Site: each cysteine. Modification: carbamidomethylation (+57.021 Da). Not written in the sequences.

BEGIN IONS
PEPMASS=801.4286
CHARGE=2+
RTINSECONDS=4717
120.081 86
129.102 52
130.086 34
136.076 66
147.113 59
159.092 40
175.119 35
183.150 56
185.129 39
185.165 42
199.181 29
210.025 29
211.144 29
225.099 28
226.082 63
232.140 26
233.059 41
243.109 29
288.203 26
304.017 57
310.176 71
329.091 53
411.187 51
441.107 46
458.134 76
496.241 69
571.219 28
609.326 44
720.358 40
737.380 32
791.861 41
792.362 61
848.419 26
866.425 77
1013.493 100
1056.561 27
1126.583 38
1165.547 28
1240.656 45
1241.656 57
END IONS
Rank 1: LLPIMWQLYPDGR, probability 0.70
Neutral mass: 1600.843 Da
Marked peaks:
- Imm-Y, 136.076
- Imm-W, 159.092
- y1, 175.119
- a2, 199.181
- y2, 232.140
- y6, 720.358
- y7, 848.419
- y9, 1165.547

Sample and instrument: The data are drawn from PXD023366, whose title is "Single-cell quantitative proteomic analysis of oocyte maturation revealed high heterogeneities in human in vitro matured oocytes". Species: Homo sapiens. Sample details: material: oocyte (single cell); time: germinal vesicle stage; treatment: none (immature). Cleaved with trypsin. Instrument: Q Exactive HF (fragmentation by HCD).